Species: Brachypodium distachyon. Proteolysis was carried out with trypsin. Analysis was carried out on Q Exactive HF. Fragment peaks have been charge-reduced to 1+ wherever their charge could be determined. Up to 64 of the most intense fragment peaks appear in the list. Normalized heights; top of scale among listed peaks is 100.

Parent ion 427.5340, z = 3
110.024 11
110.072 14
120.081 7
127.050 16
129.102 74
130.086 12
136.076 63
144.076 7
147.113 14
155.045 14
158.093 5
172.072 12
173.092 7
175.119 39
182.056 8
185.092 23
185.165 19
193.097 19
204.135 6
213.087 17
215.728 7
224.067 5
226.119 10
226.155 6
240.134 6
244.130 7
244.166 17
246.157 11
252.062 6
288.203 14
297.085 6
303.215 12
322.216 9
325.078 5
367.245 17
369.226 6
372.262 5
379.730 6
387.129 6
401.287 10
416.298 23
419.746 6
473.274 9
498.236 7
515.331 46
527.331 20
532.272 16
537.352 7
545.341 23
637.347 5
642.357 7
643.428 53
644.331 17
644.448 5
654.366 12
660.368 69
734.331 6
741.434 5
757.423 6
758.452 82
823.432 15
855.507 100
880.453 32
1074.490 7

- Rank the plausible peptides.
  NGNDGYDEIRK
Confidence: 0.99

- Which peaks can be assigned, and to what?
  y1-H2O 129.102, y5 660.368, Y immonium 136.076, y7 880.453, y4 545.341, y3 416.298, y4-H2O 527.331, y6 823.432, y1 147.113, b2-NH3 155.045, b2 172.072, y2 303.215, y1-NH3 130.086, y5-H2O 642.357, a2 144.076

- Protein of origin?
  transketolase (LOC100837200, I1H1V5), residues 296 to 306.

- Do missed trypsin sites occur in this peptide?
  1 (after R10).

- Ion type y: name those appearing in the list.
  y1, y2, y3, y4, y5, y6 and y7.

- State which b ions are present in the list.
  b2.